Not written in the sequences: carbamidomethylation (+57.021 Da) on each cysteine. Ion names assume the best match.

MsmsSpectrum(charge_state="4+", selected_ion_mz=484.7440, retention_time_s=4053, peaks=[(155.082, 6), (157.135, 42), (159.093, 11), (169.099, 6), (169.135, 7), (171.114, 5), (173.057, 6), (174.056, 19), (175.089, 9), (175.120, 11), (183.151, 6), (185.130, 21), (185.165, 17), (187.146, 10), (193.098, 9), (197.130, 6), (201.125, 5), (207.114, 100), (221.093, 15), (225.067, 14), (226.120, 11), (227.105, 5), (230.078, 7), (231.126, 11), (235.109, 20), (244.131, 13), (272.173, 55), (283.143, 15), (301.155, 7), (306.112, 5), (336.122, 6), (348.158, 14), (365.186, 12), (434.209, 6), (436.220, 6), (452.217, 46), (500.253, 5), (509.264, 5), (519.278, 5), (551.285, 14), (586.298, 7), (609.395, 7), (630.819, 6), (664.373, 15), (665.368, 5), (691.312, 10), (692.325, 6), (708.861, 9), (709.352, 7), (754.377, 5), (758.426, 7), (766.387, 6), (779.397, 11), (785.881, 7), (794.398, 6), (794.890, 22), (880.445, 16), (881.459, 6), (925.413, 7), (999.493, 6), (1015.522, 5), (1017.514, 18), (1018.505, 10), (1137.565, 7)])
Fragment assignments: y2 = 365.186, y3 = 452.217, y4 = 551.285, y5 = 664.373, y6 = 779.397, y7 = 880.445, y8 = 1017.514, y8++ = 509.264, y10++ = 630.819, y12++ = 708.861, y13++ = 766.387, y14++ = 794.890, b2 = 185.130, y2-NH3 = 348.158, y3-H2O = 434.209, y8-H2O = 999.493, y8-H2O++ = 500.253, y14-H2O++ = 785.881, a2 = 157.135, internal-GDG = 230.078, internal-YGD = 336.122, immonium W = 159.093
Call: IAYGDGVDKHTDLVSW[+31.9898]K
Assignment confidence: highly likely, 90%
Runners-up: nothing close
Chemical formula: C86H130N22O29 | Calculated mass: 1934.9374 Da | Precursor mass error: +4.9 ppm | Intensity explained: 38% | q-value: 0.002 | Protein: Low molecular mass lipoprotein PBMHP-12 (P09335) | Protein positions: 137-153 | Species: Bombyx mori

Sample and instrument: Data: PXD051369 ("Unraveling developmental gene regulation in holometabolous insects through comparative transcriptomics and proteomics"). Sample: Bombyx mori. Sample details: material: whole animal; time: egg, freshly laid (white); stage: egg. The digest was prepared with trypsin. Instrument = Orbitrap Exploris 480; fragmentation = HCD.